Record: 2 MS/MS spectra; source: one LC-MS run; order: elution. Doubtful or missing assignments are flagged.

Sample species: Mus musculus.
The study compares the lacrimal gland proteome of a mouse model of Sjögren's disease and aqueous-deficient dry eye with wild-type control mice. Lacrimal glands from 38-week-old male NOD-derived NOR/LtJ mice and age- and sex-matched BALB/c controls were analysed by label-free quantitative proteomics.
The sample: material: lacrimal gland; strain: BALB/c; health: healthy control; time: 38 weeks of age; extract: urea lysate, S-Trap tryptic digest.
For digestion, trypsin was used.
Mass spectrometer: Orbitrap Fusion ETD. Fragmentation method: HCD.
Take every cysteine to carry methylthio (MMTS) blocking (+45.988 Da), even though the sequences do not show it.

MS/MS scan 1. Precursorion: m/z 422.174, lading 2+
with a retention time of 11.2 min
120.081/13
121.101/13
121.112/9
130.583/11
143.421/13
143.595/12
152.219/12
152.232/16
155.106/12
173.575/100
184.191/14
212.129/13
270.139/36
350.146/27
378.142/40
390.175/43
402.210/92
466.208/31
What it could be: none found
Observed mass: 842.333 Da

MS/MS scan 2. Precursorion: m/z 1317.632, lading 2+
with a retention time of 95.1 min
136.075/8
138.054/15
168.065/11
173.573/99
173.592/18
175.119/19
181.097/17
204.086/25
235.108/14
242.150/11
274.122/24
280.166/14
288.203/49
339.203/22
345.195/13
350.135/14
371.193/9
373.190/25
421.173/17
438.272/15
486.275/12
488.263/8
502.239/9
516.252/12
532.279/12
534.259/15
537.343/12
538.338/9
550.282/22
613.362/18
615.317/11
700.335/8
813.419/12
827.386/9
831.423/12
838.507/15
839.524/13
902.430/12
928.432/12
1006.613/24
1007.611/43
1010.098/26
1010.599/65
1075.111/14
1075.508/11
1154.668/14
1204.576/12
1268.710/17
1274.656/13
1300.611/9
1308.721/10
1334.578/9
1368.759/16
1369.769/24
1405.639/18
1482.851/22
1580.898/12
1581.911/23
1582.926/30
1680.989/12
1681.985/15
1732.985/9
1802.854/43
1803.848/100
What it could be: unassigned
Observed mass: 2633.249 Da
Seems to contain ions of: YAIGEPTVPSTLAEEFTYNPFMR (2+, m/z 1317.13): 175.12 [y1], 235.11 [b2], 534.26 [b5], 550.28 [y4], 827.39 [y6], 831.42 [b8], 928.43 [y7], 1075.51 [y8]